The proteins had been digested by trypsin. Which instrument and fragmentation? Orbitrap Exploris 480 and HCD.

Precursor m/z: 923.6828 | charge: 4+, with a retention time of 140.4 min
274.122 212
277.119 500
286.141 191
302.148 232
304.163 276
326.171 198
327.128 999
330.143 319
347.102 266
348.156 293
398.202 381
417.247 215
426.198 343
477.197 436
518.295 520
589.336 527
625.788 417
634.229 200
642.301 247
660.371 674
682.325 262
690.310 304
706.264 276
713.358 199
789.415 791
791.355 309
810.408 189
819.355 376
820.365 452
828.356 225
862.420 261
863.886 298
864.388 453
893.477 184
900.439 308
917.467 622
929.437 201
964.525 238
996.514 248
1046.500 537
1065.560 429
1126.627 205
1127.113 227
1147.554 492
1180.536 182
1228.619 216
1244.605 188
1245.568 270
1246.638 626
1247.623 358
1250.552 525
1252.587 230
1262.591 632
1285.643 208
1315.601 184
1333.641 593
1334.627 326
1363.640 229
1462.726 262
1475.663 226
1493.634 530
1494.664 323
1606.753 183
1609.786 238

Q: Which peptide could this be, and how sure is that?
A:
* EAFEPGYEDKPYSAAAIFVIC(cam)ADTEQEAATLER, firm, 99%

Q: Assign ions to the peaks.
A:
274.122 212 internal IC(cam)
277.119 500 internal FE
286.141 191 none
302.148 232 none
304.163 276 y2
326.171 198 none
327.128 999 none
330.143 319 b3-H2O
347.102 266 internal C(cam)AD
348.156 293 b3
398.202 381 none
417.247 215 y3
426.198 343 none
477.197 436 b4
518.295 520 y4
589.336 527 y5
625.788 417 none
634.229 200 none
642.301 247 none
660.371 674 y6
682.325 262 none
690.310 304 internal PGYEDK
706.264 276 none
713.358 199 none
789.415 791 y7
791.355 309 none
810.408 189 none
819.355 376 b15-H2O^2+
820.365 452 none
828.356 225 b15^2+
862.420 261 none
863.886 298 b16^2+
864.388 453 b16^2+ 13C
893.477 184 none
900.439 308 y8-NH3
917.467 622 y8
929.437 201 none
964.525 238 none
996.514 248 none
1046.500 537 y9
1065.560 429 none
1126.627 205 none
1127.113 227 none
1147.554 492 y10
1180.536 182 none
1228.619 216 none
1244.605 188 none
1245.568 270 y11-NH3
1246.638 626 none
1247.623 358 none
1250.552 525 none
1252.587 230 none
1262.591 632 y11
1285.643 208 none
1315.601 184 y12-H2O
1333.641 593 y12
1334.627 326 none
1363.640 229 none
1462.726 262 none
1475.663 226 y13-H2O
1493.634 530 y13
1494.664 323 none
1606.753 183 y14
1609.786 238 none

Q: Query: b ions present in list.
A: b3, b4, b15 and b16.